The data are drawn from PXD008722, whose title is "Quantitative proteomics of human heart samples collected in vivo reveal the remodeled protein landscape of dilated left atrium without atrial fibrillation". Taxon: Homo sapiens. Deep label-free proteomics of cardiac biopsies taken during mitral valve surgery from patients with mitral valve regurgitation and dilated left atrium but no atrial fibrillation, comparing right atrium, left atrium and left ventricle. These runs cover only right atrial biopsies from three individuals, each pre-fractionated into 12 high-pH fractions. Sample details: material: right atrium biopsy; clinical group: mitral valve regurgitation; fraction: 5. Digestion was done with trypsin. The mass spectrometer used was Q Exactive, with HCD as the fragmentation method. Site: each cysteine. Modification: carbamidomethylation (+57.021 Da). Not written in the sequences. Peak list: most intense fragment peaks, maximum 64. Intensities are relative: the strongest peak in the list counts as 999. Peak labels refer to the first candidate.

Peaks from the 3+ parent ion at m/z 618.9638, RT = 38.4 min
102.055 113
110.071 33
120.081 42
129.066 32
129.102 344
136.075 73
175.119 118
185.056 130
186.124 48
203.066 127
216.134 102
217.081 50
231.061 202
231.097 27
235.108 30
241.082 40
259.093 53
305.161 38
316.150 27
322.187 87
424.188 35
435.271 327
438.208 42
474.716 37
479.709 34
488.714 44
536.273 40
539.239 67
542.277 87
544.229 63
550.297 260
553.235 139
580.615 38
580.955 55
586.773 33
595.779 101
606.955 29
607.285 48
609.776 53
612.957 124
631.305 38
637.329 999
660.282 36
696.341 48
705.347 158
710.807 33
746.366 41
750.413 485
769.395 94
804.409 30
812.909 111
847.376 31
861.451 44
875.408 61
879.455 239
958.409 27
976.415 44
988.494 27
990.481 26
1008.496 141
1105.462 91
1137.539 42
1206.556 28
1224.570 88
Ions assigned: 175.12 y1, 322.19 y2, 435.27 y3, 550.30 y4, 637.33 y5, 750.41 y6, 879.46 y7, 1008.50 y8, 1137.54 y9, 1224.57 y10, 705.35 y12^2, 769.40 y13^2, 812.91 y14^2, 542.28 y14^3, 580.62 y15^3, 231.06 b2, 631.31 b6, 847.38 b8, 424.19 b8^2, 976.42 b9, 488.71 b9^2, 1105.46 b10, 553.24 b10^2, 609.78 b11^2, 710.81 b13^2, 305.16 y2-17, 861.45 y7-18, 990.48 y8-18, 1206.56 y10-18, 696.34 y12-18^2, 958.41 b9-18, 479.71 b9-18^2, 544.23 b10-18^2, 203.07 a2, 612.96 parent-18^3, 186.12 KG internal, 216.13 SK internal, 217.08 SE internal, 231.10 EE-28 internal, 241.08 EE-18 internal, 259.09 EE internal, 316.15 LSD internal, 102.06 E immonium, 120.08 F immonium, 580.96 y15^3 iso1
Candidate sequences: {"DDSKGKSEEELSDLFR": 0.99}
Modifications: none; Elemental formula: C77H123N21O32; Calculated monoisotopic mass: 1853.8643 Da; Intensity explained: 81%; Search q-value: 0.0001; Organism: Homo sapiens; Precursor neutral mass: 1853.870 Da; Order taken from the database: G5-K6